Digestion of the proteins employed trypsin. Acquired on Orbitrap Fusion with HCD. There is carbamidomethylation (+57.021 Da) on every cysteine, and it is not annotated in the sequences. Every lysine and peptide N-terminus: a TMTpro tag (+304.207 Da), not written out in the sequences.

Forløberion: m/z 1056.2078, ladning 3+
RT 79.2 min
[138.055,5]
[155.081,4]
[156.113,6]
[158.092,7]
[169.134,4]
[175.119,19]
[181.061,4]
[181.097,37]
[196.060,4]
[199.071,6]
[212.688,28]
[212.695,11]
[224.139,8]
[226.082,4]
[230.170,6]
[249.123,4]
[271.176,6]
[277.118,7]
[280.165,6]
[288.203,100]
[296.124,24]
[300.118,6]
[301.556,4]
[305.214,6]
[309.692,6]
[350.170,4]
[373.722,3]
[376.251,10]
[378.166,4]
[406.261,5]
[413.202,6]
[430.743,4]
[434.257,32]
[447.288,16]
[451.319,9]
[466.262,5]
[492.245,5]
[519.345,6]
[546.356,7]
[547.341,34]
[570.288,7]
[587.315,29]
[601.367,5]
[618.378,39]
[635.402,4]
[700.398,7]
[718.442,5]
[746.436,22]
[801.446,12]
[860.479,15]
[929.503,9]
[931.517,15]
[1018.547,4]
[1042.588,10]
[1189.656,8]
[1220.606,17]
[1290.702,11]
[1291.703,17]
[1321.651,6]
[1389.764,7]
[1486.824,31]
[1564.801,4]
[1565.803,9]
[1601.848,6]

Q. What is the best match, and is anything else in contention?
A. ELAQNASSDTPM[+15.9949]DPVTFIQTLPSDLR
Est. probability: 90%

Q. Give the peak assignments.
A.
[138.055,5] unknown
[155.081,4] unknown
[156.113,6] unknown
[158.092,7] y1-NH3
[169.134,4] unknown
[175.119,19] y1
[181.061,4] unknown
[181.097,37] unknown
[196.060,4] unknown
[199.071,6] unknown
[212.688,28] unknown
[212.695,11] unknown
[224.139,8] unknown
[226.082,4] unknown
[230.170,6] unknown
[249.123,4] int TF
[271.176,6] y2-NH3
[277.118,7] unknown
[280.165,6] unknown
[288.203,100] y2
[296.124,24] unknown
[300.118,6] int PSD
[301.556,4] unknown
[305.214,6] intact tag
[309.692,6] unknown
[350.170,4] unknown
[373.722,3] unknown
[376.251,10] unknown
[378.166,4] unknown
[406.261,5] a1
[413.202,6] int DPVT
[430.743,4] unknown
[434.257,32] b1
[447.288,16] unknown
[451.319,9] unknown
[466.262,5] unknown
[492.245,5] unknown
[519.345,6] a2
[546.356,7] unknown
[547.341,34] b2
[570.288,7] y5-NH3
[587.315,29] y5
[601.367,5] unknown
[618.378,39] b3
[635.402,4] unknown
[700.398,7] y6
[718.442,5] a4
[746.436,22] b4
[801.446,12] y7
[860.479,15] b5
[929.503,9] y8
[931.517,15] b6
[1018.547,4] b7
[1042.588,10] y9
[1189.656,8] y10
[1220.606,17] b9
[1290.702,11] y11
[1291.703,17] y11 M+1
[1321.651,6] b10
[1389.764,7] y12
[1486.824,31] y13
[1564.801,4] unknown
[1565.803,9] unknown
[1601.848,6] y14

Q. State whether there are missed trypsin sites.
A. None were missed.

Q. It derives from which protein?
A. E3 ubiquitin-protein ligase HUWE1 (Huwe1, P51593), residues 3122 to 3147; it is shared, with other genes numbering 1.

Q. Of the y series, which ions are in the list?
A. y1, y2, y5, y6, y7, y8, y9, y10, y11, y12, y13 and y14.

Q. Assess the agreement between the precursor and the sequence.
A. Compared with the calculated m/z (1056.2014), the error amounts to +6.0 ppm.